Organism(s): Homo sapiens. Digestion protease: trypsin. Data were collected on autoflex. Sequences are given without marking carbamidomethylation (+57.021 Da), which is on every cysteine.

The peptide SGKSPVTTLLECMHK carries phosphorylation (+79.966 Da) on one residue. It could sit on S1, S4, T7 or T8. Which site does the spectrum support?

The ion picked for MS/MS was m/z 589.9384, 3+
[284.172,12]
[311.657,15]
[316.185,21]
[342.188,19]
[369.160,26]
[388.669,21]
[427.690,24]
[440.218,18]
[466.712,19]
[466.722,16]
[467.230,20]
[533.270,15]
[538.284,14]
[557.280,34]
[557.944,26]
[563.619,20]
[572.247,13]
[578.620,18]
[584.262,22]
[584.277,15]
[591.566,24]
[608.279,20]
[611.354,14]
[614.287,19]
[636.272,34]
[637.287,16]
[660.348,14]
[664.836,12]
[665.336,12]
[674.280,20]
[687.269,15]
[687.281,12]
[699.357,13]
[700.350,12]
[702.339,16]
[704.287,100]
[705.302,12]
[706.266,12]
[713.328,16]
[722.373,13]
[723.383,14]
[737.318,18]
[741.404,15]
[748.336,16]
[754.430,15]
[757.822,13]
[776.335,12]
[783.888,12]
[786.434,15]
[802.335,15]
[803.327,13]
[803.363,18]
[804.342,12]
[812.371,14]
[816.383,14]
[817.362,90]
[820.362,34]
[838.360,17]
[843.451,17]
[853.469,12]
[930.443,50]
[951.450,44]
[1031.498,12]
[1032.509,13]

Evidence: y12 2+ at 748.336 and y13 2+ at 812.371. Fits S4. Does not fit S1. Placement on S4 fits b6 at 636.272 and y11 2+ at 664.836; placement on T7 does not. The evidence from b7 2+ at 369.160, b6 at 636.272 and b7 at 737.318 fits S4 and not T8. site: S4 | peptide: SGKS[+79.9663]PVTTLLECMHK.

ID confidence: 0.98
Fragment ions:
284.172 → y2
704.287 → y5
817.362 → y6
930.443 → y7
1031.498 → y8
664.836 → y11 2+
748.336 → y12 2+
812.371 → y13 2+
636.272 → b6
737.318 → b7
369.160 → b7 2+
838.360 → b8
951.450 → b9
687.269 → y5-NH3
699.357 → y12-H3PO4 2+
803.363 → y13-H2O 2+
820.362 → b8-H2O
853.469 → b9-H3PO4
467.230 → b9-H2O 2+
802.335 → b14-H2O 2+
608.279 → a6
557.280 → precursor-H3PO4 3+
584.262 → precursor-NH3 3+
316.185 → internal TTL
665.336 → y11 2+ M+1
1032.509 → y8 M+1